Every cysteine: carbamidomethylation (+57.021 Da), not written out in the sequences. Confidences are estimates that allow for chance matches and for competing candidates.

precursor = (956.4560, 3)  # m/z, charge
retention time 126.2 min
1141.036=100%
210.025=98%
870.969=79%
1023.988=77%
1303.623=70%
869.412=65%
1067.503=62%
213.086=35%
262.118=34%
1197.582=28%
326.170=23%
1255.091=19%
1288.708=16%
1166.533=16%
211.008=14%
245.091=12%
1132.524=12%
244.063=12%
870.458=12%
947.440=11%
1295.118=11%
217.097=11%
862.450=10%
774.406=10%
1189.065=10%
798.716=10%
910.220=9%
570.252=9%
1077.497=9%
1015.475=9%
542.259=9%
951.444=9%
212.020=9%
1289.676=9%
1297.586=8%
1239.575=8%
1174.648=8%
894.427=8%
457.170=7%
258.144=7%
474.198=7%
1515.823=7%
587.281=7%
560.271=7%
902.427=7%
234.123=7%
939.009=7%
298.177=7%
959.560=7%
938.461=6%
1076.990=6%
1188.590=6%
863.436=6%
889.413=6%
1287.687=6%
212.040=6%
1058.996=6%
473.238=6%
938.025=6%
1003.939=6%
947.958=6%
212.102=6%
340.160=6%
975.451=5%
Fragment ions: 212.102 is int NP, 213.086 is int PD, 234.123 is a2, 245.091 is b2-NH3, 258.144 is y2-NH3, 262.118 is b2, 326.170 is int PDI, 457.170 is b4-NH3, 473.238 is int PDIF, 474.198 is b4, 560.271 is int PDIFS, 570.252 is b5-NH3, 587.281 is b5, 774.406 is y6, 869.412 is y22+++, 975.451 is b9, 1015.475 is y17-NH3++, 1023.988 is y17++, 1058.996 is y18-NH3++, 1067.503 is y18++, 1132.524 is y19-NH3++, 1141.036 is y19++, 1189.065 is y20-NH3++, 1197.582 is y20++, 1239.575 is b21++, 1255.091 is y21++, 1295.118 is y22-NH3++, 1303.623 is y22++
Ranking: {"FNPDIFSPGVRFPESCQDEVRDQK": "very likely"}
Chemical formula: C125H187N35O41S; Monoisotopic mass: 2866.3344 Da; Mass error: +4.1 ppm; Explained intensity: 59%; Backbone bonds with an ion: 9 of 23

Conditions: Species in the dataset: Homo sapiens and Mus musculus. The digest was prepared with trypsin. The peptides were measured on Q Exactive.